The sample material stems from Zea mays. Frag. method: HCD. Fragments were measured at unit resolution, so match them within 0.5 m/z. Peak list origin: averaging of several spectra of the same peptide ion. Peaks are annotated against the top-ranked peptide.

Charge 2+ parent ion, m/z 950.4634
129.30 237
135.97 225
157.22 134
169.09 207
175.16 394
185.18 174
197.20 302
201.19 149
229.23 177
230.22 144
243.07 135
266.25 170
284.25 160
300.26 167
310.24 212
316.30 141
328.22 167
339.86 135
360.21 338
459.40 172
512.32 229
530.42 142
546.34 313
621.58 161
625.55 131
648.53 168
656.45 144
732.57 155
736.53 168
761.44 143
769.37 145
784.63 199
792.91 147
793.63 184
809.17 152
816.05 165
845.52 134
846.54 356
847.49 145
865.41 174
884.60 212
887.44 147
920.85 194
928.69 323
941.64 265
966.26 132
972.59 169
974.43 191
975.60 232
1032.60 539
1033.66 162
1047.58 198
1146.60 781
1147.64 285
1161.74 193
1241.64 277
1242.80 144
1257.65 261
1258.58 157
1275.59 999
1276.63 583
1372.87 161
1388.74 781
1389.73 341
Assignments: y(1) +R 175.16, y(3) +GQ 360.21, y(4) +V 459.40, y(5) +S 546.34, y(6) +W 732.57, y(7) +N 846.54, y(8) +E 975.60, y(9) +G 1032.60, y(10) +N 1146.60, y(11) +E 1275.59, y(12) +I 1388.74, y(14)++ +PV 792.91, b(2) +LD 229.23, b(3) +S 316.30, b(5) +PV 512.32, b(6) +I 625.55, y(1)-H2O 157.22, y(11)-H2O 1257.65, b(7)-H2O 736.53, a(2) 201.19, precursor-H2O++ 941.64, y(7) M+1 847.49, y(9) M+1 1033.66, y(10) M+1 1147.64, y(11) M+1 1276.63, y(12) M+1 1389.73
Best hit: LDSPVIENGENWSVGQR (0.99)
Bond coverage: 13 of 16